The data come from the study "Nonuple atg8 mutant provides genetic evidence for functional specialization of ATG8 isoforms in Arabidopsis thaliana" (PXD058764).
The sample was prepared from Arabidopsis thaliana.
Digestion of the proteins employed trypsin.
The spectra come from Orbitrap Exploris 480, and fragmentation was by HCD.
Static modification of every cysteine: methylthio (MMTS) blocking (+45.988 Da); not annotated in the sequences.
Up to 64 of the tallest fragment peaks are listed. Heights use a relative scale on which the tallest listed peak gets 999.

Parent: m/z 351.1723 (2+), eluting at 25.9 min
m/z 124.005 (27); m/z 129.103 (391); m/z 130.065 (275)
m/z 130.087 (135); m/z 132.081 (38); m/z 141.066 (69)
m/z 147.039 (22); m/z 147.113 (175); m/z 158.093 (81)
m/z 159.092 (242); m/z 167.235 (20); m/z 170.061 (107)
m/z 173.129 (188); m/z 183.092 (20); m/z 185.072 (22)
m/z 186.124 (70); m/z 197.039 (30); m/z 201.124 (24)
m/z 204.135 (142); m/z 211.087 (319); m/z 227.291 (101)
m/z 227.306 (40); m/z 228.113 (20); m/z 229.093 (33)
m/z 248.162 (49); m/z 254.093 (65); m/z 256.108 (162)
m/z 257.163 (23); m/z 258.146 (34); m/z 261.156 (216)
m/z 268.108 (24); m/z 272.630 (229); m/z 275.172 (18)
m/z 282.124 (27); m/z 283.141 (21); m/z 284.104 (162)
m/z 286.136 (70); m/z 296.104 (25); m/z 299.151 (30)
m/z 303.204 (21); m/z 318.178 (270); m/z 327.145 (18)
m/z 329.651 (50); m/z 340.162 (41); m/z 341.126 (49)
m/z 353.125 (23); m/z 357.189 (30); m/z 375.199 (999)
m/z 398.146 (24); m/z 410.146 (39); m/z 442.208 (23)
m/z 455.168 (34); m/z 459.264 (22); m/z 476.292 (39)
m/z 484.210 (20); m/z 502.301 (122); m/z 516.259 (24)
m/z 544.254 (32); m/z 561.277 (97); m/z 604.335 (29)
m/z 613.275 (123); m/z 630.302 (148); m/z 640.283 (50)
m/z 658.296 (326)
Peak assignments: y5 at 375.199, y1-18 at 129.103, y4 at 318.178, immonium W at 159.092, y6-17^2 at 272.630, y3 at 261.156, y1 at 147.113, int. S(-h2o)W at 256.108, y7 at 630.302, y2 at 204.135, y1-17 at 130.087, y7-17 at 613.275, y6 at 561.277, y2-18 at 186.124, b2 at 141.066, int. GGGG at 229.093, y6-17 at 544.254, a3 at 299.151, int. S(-h2o)W-28 at 228.113, b3 at 327.145
Candidates:
1. AS(-h2o)WGGGGK, probability 90%
Elemental formula: C31H44N10O9
Monoisotopic mass: 700.3293 Da
Share of listed intensity explained: 56%
Bond coverage: 7 of 7
Residues the ladder does not order: none